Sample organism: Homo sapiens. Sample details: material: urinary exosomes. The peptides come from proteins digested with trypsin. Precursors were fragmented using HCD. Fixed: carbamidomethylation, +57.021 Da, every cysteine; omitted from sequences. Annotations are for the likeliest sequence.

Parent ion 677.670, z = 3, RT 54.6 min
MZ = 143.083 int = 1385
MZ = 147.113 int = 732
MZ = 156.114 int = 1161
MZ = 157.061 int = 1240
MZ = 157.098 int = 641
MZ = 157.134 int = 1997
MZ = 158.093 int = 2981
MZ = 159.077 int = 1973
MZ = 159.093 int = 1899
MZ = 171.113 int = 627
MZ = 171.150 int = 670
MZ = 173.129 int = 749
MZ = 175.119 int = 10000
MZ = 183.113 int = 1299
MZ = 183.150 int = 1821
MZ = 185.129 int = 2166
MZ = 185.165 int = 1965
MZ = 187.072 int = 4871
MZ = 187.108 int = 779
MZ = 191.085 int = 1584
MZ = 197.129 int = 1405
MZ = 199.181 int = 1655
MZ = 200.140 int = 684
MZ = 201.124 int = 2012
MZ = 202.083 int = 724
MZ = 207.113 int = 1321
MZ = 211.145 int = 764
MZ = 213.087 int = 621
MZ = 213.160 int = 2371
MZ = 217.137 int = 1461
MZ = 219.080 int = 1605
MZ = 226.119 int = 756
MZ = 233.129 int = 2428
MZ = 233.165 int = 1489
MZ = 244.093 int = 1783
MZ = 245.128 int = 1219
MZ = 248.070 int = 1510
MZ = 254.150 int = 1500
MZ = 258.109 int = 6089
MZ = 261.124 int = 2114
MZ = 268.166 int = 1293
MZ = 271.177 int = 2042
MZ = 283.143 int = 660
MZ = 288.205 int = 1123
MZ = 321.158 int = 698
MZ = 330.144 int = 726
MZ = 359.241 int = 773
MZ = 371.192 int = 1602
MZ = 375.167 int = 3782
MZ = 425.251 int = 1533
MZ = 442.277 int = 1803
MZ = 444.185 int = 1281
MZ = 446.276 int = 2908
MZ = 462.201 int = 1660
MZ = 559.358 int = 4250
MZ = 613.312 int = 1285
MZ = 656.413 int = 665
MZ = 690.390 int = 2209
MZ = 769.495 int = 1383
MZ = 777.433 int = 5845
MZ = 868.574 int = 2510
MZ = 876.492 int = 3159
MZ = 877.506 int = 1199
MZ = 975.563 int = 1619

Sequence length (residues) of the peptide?
Peptide length = 18 residues.

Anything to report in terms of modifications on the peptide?
No.

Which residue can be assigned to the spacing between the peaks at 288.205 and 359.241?
A gap of 71.036 fits alanine (A), residue mass 71.037.

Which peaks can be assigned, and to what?
y1-NH3 158.093
y1 175.119
b2 248.070
y2-NH3 271.177
y2 288.205
y3 359.241
int(PYN) 375.167
y4 446.276
int(SPYN) 462.201
y5 559.358
y6 690.390
y7 777.433
y8 876.492
y9 975.563

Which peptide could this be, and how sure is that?
1. SCSPYNSFIVVSMLSAIR | 90%

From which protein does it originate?
Low-density lipoprotein receptor-related protein 2 (LRP2, P98164), residues 2057 to 2074.